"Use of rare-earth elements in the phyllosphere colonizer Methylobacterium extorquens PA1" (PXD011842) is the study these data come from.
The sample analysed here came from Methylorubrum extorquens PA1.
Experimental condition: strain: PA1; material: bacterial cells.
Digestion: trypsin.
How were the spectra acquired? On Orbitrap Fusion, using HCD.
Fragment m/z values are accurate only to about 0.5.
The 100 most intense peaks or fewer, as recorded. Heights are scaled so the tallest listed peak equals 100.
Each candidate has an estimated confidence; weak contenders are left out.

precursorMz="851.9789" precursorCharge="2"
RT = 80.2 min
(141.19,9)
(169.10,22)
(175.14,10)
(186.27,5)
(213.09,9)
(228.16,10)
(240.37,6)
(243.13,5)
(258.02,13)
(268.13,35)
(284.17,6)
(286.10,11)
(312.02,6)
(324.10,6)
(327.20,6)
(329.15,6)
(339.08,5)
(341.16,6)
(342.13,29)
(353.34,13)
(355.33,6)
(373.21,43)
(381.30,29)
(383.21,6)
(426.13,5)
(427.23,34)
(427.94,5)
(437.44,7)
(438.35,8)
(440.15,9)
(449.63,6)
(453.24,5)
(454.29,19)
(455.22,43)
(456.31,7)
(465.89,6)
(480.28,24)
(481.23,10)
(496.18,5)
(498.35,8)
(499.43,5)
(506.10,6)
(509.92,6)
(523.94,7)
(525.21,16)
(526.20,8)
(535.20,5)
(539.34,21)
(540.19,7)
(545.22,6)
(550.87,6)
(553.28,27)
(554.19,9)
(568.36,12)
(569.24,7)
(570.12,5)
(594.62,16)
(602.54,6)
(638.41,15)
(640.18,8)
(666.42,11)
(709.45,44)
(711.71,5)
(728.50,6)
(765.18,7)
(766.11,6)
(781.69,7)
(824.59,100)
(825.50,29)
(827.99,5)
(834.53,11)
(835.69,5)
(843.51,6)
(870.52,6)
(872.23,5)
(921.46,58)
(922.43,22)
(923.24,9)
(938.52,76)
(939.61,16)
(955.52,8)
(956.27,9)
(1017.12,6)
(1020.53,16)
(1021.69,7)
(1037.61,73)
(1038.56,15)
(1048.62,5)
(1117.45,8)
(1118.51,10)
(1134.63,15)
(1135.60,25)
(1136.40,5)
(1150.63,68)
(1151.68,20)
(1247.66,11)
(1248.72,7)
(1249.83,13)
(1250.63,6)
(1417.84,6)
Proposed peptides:
#1 DGLPAVIVNPSTPIGPR: 0.99
Modifications: none; Explained intensity: 52%; Backbone bonds with an ion: 10 of 16; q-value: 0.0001; Order not shown by the fragments: D1-L3, P10-T12, P13-I14, G15-P16
Ion assignments:
175.14: y1 +R
329.15: y3 +GP
539.34: y5 +PI
824.59: y8 +PST
938.52: y9 +N
1037.61: y10 +V
1150.63: y11 +I
1249.83: y12 +V
1417.84: y14 +PA
286.10: b3 +DGL
383.21: b4 +P
454.29: b5 +A
553.28: b6 +V
666.42: b7 +I
921.46: y9-NH3
1020.53: y10-NH3
268.13: b3-H2O
258.02: a3
638.41: a7
709.45: y14++ or y7-H2O
540.19: y5 iso1
554.19: b6 iso1
825.50: y8 iso1
922.43: y9-NH3 iso1
939.61: y9 iso1
1021.69: y10-NH3 iso1
1038.56: y10 iso1
1151.68: y11 iso1
1250.63: y12 iso1